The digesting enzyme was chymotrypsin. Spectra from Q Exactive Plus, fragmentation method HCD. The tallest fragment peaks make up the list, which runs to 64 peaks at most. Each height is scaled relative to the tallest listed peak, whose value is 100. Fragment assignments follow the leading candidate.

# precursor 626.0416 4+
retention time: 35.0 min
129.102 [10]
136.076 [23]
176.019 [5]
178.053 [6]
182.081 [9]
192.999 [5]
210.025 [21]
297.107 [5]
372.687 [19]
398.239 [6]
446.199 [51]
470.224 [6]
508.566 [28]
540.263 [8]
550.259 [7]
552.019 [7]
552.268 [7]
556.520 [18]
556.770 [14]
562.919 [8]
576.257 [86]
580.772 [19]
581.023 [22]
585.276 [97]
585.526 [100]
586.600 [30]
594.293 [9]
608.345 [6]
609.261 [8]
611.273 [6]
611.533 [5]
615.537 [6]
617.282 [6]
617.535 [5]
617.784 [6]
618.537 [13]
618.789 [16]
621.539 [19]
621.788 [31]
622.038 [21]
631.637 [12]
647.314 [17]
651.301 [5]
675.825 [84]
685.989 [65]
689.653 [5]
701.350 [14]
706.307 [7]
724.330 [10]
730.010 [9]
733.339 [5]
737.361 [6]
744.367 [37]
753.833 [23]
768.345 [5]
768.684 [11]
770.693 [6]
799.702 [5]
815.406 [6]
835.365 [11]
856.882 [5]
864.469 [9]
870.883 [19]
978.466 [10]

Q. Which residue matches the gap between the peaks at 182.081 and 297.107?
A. Observed 115.026, residue mass 115.027, matched to aspartate (D).

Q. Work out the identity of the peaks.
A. 136.08 imm. Y, 182.08 y1, 297.11 y2, 372.69 y6²⁺, 446.20 b4, 470.22 b12³⁺, 508.57 b13³⁺, 550.26 y4, 562.92 b14³⁺, 576.26 b10²⁺, 586.60 b15³⁺, 609.26 b5, 621.54 precursor-H2O⁴⁺, 621.79 precursor-NH3⁴⁺, 622.04 precursor-NH3⁴⁺ 13C, 631.64 y16³⁺, 647.31 y5, 651.30 b17³⁺, 675.83 y11²⁺, 685.99 y17³⁺, 724.33 y18³⁺, 733.34 y12²⁺, 744.37 y6, 753.83 b13-NH3²⁺, 815.41 y7, 835.37 b14-NH3²⁺, 870.88 b15-NH3²⁺, 978.47 y8

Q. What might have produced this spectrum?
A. SSRDYPSSRDTRDYAPPPRDY - confident, 99%

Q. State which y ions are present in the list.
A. y1, y2, y4, y5, y6, y7, y8, y11, y12, y16, y17 and y18.

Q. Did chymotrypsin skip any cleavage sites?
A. Missed after Y14; count 1.